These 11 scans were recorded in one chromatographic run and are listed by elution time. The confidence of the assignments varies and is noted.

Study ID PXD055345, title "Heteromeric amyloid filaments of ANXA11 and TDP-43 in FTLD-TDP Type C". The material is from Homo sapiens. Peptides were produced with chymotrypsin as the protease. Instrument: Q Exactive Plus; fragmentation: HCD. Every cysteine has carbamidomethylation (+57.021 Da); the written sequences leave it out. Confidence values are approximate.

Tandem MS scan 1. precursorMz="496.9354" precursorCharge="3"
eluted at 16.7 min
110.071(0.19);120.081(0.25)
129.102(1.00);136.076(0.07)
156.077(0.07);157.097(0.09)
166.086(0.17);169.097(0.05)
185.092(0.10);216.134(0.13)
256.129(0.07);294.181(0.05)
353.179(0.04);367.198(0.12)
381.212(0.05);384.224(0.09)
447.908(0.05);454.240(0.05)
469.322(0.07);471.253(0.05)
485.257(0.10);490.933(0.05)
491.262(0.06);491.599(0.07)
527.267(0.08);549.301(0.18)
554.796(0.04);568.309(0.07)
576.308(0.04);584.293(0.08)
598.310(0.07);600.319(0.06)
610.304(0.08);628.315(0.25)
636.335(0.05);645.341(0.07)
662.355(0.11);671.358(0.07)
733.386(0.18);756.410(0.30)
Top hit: ANRNATKPSPASKF [high, 99%]
Theoretical neutral mass: 1487.7845 Da
Backbone bonds with an ion: 8 of 13
Neutral mass: 1487.784 Da
Fragment matches:
- immonium F, 120.081
- PS-CO internal, 157.097
- y1, 166.086
- PA internal, 169.097
- PS internal, 185.092
- SK internal, 216.134
- SPA internal, 256.129
- y2, 294.181
- PSPA internal, 353.179
- y7^2, 367.198
- y3, 381.212
- PASK internal, 384.224
- prec-H2O^3, 490.933
- prec-NH3^3, 491.262
- prec-NH3^3 13C, 491.599
- b5, 527.267
- y5, 549.301
- b11^2, 554.796
- PSPASK internal, 568.309
- b12^2, 598.310
- a6, 600.319
- b6-H2O, 610.304
- b6, 628.315
- y6, 636.335
- b13^2, 662.355
- y7, 733.386
- b7, 756.410

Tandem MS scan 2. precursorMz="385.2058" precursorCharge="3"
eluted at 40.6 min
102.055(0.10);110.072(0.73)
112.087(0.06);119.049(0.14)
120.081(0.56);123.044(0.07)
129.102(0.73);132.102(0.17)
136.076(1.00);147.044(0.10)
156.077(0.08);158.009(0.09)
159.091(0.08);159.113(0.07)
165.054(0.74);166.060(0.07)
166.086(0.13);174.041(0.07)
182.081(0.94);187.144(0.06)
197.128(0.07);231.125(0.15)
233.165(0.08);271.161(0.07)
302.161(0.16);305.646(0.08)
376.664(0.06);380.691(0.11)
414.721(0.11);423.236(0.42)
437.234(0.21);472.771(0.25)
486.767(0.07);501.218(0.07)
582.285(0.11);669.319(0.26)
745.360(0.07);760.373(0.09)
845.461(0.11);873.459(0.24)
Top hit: KNMRETLVY [fairly high, 90%]
Theoretical neutral mass: 1152.5961 Da
Backbone bonds with an ion: 3 of 8
Neutral mass: 1152.596 Da
Fragment matches:
- immonium E, 102.055
- immonium R-NH3, 112.087
- immonium Y, 136.076
- y1, 182.081
- b6^2, 380.691
- b7^2, 437.234
- b8^2, 486.767
- b6, 760.373
- a7, 845.461
- b7, 873.459

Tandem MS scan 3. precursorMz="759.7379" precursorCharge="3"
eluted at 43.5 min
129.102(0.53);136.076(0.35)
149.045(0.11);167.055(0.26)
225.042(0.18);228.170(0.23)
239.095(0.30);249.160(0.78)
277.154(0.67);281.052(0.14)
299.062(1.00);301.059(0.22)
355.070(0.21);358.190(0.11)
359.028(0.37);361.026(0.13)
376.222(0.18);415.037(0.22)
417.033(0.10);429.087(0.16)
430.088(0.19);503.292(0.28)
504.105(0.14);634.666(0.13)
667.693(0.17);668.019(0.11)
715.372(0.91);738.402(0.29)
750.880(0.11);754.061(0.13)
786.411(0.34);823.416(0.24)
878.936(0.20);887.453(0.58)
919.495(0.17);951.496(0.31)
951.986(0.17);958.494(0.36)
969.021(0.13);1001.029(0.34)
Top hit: YIVKQGKINQM[Oxidation]ATAPDSQRL [fairly high, 90%]
Theoretical neutral mass: 2276.1947 Da
Backbone bonds with an ion: 8 of 19
Neutral mass: 2276.192 Da
Fragment matches:
- immonium Y, 136.076
- VK internal, 228.170
- a2, 249.160
- b2, 277.154
- y6^2, 358.190
- b3, 376.222
- y4, 503.292
- y17^3, 634.666
- y18^3, 667.693
- y6, 715.372
- prec-CH4SO^3, 738.402
- prec-NH3^3, 754.061
- y7, 786.411
- y15^2, 823.416
- y16-NH3^2, 878.936
- y8, 887.453
- y17-CH4SO^2, 919.495
- y17^2, 951.496
- y9, 958.494
- y18^2, 1001.029

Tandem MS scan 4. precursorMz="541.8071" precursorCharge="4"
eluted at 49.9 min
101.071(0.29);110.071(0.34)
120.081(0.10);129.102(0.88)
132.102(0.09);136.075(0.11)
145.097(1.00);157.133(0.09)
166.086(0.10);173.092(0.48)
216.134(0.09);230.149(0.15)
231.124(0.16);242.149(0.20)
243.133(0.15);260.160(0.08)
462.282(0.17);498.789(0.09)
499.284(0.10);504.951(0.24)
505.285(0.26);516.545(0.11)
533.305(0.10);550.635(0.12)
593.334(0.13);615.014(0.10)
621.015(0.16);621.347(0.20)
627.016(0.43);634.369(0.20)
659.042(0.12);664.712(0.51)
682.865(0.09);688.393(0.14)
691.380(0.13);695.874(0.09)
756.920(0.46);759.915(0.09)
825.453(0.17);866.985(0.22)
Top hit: TAITKHPDEKRLEGLSKQL [fairly high, 90%]
Theoretical neutral mass: 2163.2012 Da
Backbone bonds with an ion: 8 of 18
Neutral mass: 2163.199 Da
Fragment matches:
- immonium Q, 101.071
- immonium H, 110.071
- y1, 132.102
- a2, 145.097
- b2, 173.092
- SK internal, 216.134
- TK internal, 230.149
- y2-H2O, 242.149
- y2-NH3, 243.133
- y2, 260.160
- y17^4, 498.789
- y13^3, 504.951
- y13^3 13C, 505.285
- y18^4, 516.545
- y14^3, 550.635
- y15^3, 593.334
- y16^3, 627.016
- b6-H2O, 634.369
- y17^3, 664.712
- y18^3, 688.393
- y13^2, 756.920
- y14^2, 825.453

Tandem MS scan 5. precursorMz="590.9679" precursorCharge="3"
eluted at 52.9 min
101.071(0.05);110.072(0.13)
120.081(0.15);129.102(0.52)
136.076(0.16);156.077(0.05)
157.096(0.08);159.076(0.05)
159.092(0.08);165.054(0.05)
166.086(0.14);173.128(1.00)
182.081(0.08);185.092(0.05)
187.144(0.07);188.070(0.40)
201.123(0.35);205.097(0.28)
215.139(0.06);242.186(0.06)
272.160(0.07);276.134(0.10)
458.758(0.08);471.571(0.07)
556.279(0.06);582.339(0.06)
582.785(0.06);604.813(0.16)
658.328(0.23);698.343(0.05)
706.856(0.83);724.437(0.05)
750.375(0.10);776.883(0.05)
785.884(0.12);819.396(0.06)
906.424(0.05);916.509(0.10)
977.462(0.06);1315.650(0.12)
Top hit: SIASPPSYENVRHKW [fairly high, 90%]
Theoretical neutral mass: 1769.8849 Da
Backbone bonds with an ion: 5 of 14
Neutral mass: 1769.882 Da
Fragment matches:
- immonium H, 110.072
- immonium Y, 136.076
- SP-CO internal, 157.096
- AS internal, 159.076
- immonium W, 159.092
- a2, 173.128
- SP internal, 185.092
- b2, 201.123
- y1, 205.097
- b3, 272.160
- y10^2, 658.328
- y11-NH3^2, 698.343
- y11^2, 706.856
- y12^2, 750.375
- y13-H2O^2, 776.883
- y13^2, 785.884
- y10, 1315.650

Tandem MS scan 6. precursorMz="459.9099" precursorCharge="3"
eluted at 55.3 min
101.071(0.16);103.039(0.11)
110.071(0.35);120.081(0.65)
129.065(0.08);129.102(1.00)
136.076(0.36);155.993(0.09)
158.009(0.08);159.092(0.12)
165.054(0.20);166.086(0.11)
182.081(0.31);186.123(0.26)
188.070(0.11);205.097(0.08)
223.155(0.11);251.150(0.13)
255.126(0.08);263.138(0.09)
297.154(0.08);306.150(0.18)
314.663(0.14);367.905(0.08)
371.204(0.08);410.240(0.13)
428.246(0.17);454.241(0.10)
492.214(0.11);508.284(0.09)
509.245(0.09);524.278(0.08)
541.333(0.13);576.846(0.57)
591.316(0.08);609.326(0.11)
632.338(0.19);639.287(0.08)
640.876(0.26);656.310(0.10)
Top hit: KDHQFLEGKLY [fairly high, 90%]
Theoretical neutral mass: 1376.7089 Da
Backbone bonds with an ion: 4 of 10
Neutral mass: 1376.708 Da
Fragment matches:
- immonium Q, 101.071
- immonium H, 110.071
- immonium F, 120.081
- immonium Y, 136.076
- y1, 182.081
- b4^2, 255.126
- LEGK internal, 428.246
- b4-NH3, 492.214
- b4, 509.245
- y5-H2O, 591.316
- y5, 609.326
- b5-NH3, 639.287
- b5, 656.310

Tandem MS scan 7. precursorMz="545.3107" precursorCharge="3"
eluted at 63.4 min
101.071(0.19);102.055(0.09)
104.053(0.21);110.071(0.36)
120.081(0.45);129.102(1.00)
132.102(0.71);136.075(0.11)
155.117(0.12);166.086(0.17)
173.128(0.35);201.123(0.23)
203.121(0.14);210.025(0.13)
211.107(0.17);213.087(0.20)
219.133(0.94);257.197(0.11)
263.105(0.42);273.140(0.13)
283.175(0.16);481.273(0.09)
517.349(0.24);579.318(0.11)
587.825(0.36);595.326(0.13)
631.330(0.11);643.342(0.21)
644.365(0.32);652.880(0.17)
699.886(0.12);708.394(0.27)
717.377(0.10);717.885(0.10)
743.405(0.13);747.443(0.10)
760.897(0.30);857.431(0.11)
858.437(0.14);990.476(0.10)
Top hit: KKTFLEKSPDLQSL [fairly high, 90%]
Theoretical neutral mass: 1632.9087 Da
Backbone bonds with an ion: 6 of 13
Neutral mass: 1632.910 Da
Fragment matches:
- immonium Q, 101.071
- immonium E, 102.055
- immonium F, 120.081
- b2^2, 129.102
- y1, 132.102
- y2-H2O, 201.123
- PD internal, 213.087
- y2, 219.133
- b2, 257.197
- b10-NH3^2, 579.318
- b10^2, 587.825
- b11^2, 644.365
- b12-NH3^2, 699.886
- b12^2, 708.394
- b13-NH3^2, 743.405
- b6, 747.443

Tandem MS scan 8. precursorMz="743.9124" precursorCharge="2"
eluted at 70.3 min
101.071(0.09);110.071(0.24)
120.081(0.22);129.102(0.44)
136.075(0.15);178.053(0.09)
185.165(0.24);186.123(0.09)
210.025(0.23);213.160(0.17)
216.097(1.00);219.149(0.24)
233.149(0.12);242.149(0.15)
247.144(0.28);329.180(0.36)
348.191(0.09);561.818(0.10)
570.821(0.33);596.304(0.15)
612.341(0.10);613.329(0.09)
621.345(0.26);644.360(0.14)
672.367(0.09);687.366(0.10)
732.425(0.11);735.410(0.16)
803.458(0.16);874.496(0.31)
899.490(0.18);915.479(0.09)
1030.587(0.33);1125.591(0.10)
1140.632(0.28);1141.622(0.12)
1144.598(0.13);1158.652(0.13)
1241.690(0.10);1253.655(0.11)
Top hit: TNLQGVAASTNGKIL [fairly high, 90%]
Theoretical neutral mass: 1485.8151 Da
Backbone bonds with an ion: 6 of 14
Neutral mass: 1485.810 Da
Fragment matches:
- immonium Q, 101.071
- GK internal, 186.123
- b2, 216.097
- LQ internal, 242.149
- b3, 329.180
- y12-H2O^2, 570.821
- b6-NH3, 596.304
- b6, 613.329
- y7, 732.425
- y8, 803.458
- y9, 874.496
- y11, 1030.587
- y12-H2O, 1140.632
- y12-NH3, 1141.622
- y12, 1158.652

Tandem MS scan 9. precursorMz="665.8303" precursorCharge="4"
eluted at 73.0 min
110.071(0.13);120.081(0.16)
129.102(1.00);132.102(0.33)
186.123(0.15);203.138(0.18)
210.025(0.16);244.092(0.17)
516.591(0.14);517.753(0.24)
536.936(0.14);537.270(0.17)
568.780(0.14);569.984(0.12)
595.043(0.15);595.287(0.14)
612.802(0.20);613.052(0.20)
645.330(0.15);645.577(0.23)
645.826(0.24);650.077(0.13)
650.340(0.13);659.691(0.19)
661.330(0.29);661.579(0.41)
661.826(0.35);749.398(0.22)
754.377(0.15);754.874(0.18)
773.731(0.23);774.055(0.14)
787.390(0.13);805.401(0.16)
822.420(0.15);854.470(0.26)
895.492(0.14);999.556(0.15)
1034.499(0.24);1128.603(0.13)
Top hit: QDIKKPAEDEWGKTPDAM[Oxidation]KAAMAL [very low, 30%]; else QDIKKPAEDEWGKTPDAMKAAM[Oxidation]AL [very low, 25%]
Neutral mass: 2659.292 Da
Fragment matches (first sequence):
- y1, 132.102
- y2, 203.138
- b2, 244.092
- y10^2, 517.753
- b10-H2O^2, 568.780
- prec-H2O^4, 661.330
- prec-NH3^4, 661.579
- b11-H2O^2, 661.826
- b13-H2O^2, 754.377
- b13-NH3^2, 754.874
- y8-NH3, 805.401
- y8, 822.420
- y10, 1034.499

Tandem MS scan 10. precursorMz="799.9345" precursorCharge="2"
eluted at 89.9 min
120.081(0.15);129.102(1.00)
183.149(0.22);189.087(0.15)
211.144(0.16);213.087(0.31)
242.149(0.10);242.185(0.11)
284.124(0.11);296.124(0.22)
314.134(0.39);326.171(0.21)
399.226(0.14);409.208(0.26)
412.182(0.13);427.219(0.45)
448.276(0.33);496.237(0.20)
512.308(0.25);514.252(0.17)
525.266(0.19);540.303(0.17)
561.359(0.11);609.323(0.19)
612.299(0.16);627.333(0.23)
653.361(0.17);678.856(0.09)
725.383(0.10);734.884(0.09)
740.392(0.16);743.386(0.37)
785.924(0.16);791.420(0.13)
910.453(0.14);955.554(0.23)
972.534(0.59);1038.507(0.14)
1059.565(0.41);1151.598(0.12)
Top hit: LPDTLSPADQLKSTL [high, 99%]
Theoretical neutral mass: 1597.8563 Da
Backbone bonds with an ion: 9 of 14
Neutral mass: 1597.854 Da
Fragment matches:
- a2, 183.149
- ST internal, 189.087
- b2, 211.144
- PD internal, 213.087
- QL internal, 242.149
- LK internal, 242.185
- PAD internal, 284.124
- PDT-H2O internal, 296.124
- PDT internal, 314.134
- b3, 326.171
- a4, 399.226
- b4-H2O, 409.208
- PADQ internal, 412.182
- b4, 427.219
- y4, 448.276
- a5, 512.308
- PDTLS internal, 514.252
- PADQL internal, 525.266
- b5, 540.303
- y5, 561.359
- b6-H2O, 609.323
- b6, 627.333
- PADQLK internal, 653.361
- b14-H2O^2, 725.383
- y14-NH3^2, 734.884
- y14^2, 743.386
- prec-NH3^2, 791.420
- b9, 910.453
- y9, 972.534
- b10, 1038.507
- y10, 1059.565
- b11, 1151.598

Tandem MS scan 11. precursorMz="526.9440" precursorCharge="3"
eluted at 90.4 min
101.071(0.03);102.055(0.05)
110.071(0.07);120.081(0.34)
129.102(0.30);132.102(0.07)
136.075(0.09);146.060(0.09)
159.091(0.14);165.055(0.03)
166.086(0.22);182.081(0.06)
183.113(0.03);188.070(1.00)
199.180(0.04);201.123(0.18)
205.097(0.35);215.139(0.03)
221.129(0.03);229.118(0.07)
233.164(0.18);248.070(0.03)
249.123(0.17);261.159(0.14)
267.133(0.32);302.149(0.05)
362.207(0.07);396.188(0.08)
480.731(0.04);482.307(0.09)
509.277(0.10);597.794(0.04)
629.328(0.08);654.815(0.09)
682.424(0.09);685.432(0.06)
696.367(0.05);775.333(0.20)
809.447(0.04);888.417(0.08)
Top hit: DLKTKVSCLETVW [fairly high, 90%]
Theoretical neutral mass: 1577.8123 Da
Backbone bonds with an ion: 3 of 12
Neutral mass: 1577.810 Da
Fragment matches:
- immonium E, 102.055
- immonium W, 159.091
- a2, 201.123
- y1, 205.097
- b2, 229.118
- y5-H2O, 629.328
- b6, 685.432